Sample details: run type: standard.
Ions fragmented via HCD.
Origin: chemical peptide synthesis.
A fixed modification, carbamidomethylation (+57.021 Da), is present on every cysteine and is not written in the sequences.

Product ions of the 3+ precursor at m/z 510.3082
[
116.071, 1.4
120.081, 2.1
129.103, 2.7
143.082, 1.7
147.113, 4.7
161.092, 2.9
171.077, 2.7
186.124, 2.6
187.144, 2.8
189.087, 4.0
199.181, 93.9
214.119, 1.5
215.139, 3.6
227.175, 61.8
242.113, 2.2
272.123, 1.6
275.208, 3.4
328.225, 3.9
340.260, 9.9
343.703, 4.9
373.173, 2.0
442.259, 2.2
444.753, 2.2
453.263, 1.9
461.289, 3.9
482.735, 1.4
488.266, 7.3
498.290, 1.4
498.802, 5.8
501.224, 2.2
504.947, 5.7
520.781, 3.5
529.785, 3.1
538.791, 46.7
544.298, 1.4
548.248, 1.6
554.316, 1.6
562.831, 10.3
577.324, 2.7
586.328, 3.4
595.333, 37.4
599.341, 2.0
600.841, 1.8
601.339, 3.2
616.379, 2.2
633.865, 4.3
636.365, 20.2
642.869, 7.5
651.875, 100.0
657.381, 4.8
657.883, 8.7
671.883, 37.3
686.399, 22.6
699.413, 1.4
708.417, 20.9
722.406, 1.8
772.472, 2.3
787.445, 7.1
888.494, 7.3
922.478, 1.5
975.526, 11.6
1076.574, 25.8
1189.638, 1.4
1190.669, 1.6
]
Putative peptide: LLLITSTTPQWKK - 99%
Theoretical neutral mass: 1527.9025 Da | Intensity explained: 77% | Cleavages seen: 11 of 12
Ions assigned: 129.103 y1-H2O; 147.113 y1; 161.092 int(TS-CO); 171.077 int(TS-H2O); 187.144 int(IT-CO); 189.087 int(TS); 199.181 a2; 215.139 int(IT); 227.175 b2; 275.208 y2; 328.225 int(LIT); 340.260 b3; 343.703 y5++; 444.753 y7++; 461.289 y3; 488.266 y8++; 529.785 y9-H2O++; 538.791 y9++; 586.328 y10-H2O++; 595.333 y10++; 642.869 y11-H2O++; 651.875 y11++; 686.399 y5; 699.413 y12-H2O++; 708.417 y12++; 787.445 y6; 888.494 y7; 975.526 y8; 1076.574 y9